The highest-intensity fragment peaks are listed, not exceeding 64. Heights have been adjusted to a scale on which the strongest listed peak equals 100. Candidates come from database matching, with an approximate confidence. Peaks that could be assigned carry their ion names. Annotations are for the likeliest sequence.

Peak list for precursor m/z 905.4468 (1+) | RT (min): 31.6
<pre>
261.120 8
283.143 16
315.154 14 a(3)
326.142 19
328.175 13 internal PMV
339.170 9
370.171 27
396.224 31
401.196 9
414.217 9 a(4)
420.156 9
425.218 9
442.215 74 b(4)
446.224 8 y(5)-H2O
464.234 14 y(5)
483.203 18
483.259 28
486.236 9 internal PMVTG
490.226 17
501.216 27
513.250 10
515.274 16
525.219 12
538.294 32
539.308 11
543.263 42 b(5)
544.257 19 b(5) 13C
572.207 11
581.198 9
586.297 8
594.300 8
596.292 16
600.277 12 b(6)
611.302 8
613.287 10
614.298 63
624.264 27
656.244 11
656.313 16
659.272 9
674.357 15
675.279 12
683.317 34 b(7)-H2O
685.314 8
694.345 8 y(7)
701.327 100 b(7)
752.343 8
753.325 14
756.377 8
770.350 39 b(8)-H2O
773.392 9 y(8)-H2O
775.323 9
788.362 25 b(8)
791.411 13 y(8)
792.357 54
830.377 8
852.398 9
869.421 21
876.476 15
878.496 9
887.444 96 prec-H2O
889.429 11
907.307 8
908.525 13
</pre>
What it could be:
1) NPMVTGTSV (confident)
Modifications: none
Molecular formula: C37H64N10O14S
Error: +7.8 ppm
Share of listed intensity explained: 43%
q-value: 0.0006
Source protein: Proteasome subunit beta type-4 (PSMB4, P28070)
Species: Homo sapiens
Observed mass: 904.440 Da
Order not shown by the fragments: M3-V4

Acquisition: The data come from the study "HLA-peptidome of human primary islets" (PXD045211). The sample was obtained from Homo sapiens. Sample conditions: material: pancreatic islets; clinical group: non-diabetic donor; treatment: none (untreated); extract: HLA class I-bound peptides (W6/32 immunoprecipitation). The peptides went into the measurement without being digested by a protease. Instrument: timsTOF SCP.